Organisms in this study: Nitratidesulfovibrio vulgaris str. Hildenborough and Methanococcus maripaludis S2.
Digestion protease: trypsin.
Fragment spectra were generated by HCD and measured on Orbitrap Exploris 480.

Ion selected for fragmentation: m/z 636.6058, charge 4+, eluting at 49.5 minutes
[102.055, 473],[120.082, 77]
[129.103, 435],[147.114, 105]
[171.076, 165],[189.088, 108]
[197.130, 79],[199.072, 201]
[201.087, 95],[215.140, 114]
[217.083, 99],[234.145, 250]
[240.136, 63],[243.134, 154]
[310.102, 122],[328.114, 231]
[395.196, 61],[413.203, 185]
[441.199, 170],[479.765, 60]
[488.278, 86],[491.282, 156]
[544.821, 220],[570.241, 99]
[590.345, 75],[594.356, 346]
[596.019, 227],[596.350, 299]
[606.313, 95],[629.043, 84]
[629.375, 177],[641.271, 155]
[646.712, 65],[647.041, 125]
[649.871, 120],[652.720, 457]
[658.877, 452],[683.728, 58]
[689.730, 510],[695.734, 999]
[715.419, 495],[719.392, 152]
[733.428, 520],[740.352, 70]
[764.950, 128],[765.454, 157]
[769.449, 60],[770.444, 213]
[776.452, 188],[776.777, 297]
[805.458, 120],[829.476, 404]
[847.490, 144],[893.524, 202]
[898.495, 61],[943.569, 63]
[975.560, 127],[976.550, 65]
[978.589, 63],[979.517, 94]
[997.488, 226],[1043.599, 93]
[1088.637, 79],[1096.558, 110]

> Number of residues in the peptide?
It contains 22 residues.

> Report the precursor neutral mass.
Taking the proton mass 1.00728 off the m/z and then multiplying by 4 gives 2542.394 Da.

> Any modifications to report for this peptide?
No, nothing to report.

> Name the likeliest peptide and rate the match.
ESEIEAVKEVLEVLQKIDKESK (confidence 99%)

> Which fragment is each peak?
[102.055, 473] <a1>,[120.082, 77] <?>
[129.103, 435] <y1-H2O>,[147.114, 105] <y1>
[171.076, 165] <?>,[189.088, 108] <a2>
[197.130, 79] <?>,[199.072, 201] <b2-H2O>
[201.087, 95] <int(EA)>,[215.140, 114] <int(EI-CO)>
[217.083, 99] <b2>,[234.145, 250] <y2>
[240.136, 63] <?>,[243.134, 154] <int(EI)>
[310.102, 122] <?>,[328.114, 231] <b3-H2O>
[395.196, 61] <?>,[413.203, 185] <?>
[441.199, 170] <b4-H2O>,[479.765, 60] <y8-NH3 2+>
[488.278, 86] <y8 2+>,[491.282, 156] <y4>
[544.821, 220] <y9 2+>,[570.241, 99] <b5-H2O>
[590.345, 75] <?>,[594.356, 346] <y10 2+>
[596.019, 227] <y15 3+>,[596.350, 299] <y15 3+ M+1>
[606.313, 95] <y5>,[629.043, 84] <y16 3+>
[629.375, 177] <y16 3+ M+1>,[641.271, 155] <?>
[646.712, 65] <?>,[647.041, 125] <?>
[649.871, 120] <y11-H2O 2+>,[652.720, 457] <y17 3+>
[658.877, 452] <y11 2+>,[683.728, 58] <?>
[689.730, 510] <?>,[695.734, 999] <y18 3+>
[715.419, 495] <y12 2+>,[719.392, 152] <y6>
[733.428, 520] <y19 3+>,[740.352, 70] <b7-H2O>
[764.950, 128] <y13 2+>,[765.454, 157] <y13 2+ M+1>
[769.449, 60] <?>,[770.444, 213] <?>
[776.452, 188] <y20 3+>,[776.777, 297] <?>
[805.458, 120] <y21 3+>,[829.476, 404] <y14 2+>
[847.490, 144] <y7>,[893.524, 202] <y15 2+>
[898.495, 61] <?>,[943.569, 63] <?>
[975.560, 127] <y8>,[976.550, 65] <?>
[978.589, 63] <y17 2+>,[979.517, 94] <?>
[997.488, 226] <b9-H2O>,[1043.599, 93] <?>
[1088.637, 79] <y9>,[1096.558, 110] <b10-H2O>

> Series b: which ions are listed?
b2.

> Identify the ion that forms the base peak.
The m/z 695.734 peak is y18 3+, meaning the last 18 residues (EAVKEVLEVLQKIDKESK), charge 3+.